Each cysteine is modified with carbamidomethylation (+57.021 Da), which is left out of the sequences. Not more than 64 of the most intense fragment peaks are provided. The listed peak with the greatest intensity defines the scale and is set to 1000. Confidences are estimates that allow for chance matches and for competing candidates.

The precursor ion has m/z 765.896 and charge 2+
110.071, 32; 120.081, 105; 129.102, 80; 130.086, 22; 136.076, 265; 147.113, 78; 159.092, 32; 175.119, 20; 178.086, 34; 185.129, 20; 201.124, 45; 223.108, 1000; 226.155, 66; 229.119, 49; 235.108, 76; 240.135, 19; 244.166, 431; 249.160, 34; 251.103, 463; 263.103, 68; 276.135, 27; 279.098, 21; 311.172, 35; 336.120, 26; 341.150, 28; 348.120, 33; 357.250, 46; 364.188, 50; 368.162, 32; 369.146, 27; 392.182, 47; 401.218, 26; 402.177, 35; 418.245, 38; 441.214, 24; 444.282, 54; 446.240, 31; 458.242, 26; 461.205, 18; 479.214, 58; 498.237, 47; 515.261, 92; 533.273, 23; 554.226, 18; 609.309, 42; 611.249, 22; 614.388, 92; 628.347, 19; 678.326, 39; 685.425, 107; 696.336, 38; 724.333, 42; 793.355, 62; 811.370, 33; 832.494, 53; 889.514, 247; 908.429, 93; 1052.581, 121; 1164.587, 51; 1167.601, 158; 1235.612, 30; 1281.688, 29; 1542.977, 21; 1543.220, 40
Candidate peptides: {"SYLDYGFAGLSIPK": "99%"}
Chemical formula: C73H107N15O21; Share of listed intensity explained: 73%; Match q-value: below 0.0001; From protein: Sugar ABC transporter substrate-binding protein (FUT82_05780, A0AAE6M7A2); Residues: 304-317; Neutral mass: 1529.777 Da; Stretches of unproven order: S1-Y2, G9-L10
Assigned peaks: 120.081 (Imm-F) | 129.102 (y1-H2O) | 130.086 (y1-NH3) | 136.076 (Imm-Y) | 147.113 (y1) | 201.124 (LS internal) | 223.108 (a2) | 226.155 (y2-H2O) | 229.119 (LD internal) | 244.166 (y2) | 251.103 (b2) | 276.135 (GFA internal) | 279.098 (DY internal) | 336.120 (DYG internal) | 357.250 (y3) | 364.188 (b3) | 368.162 (YGF internal) | 392.182 (YLD internal) | 444.282 (y4) | 461.205 (b4-H2O) | 479.214 (b4) | 614.388 (y6) | 685.425 (y7) | 832.494 (y8) | 889.514 (y9) | 1052.581 (y10) | 1167.601 (y11)

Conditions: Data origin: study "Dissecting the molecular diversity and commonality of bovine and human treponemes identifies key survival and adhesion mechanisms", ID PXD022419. The sample: organism: Treponema phagedenis; material: cell pellet. Digested with trypsin. Which instrument? Q Exactive.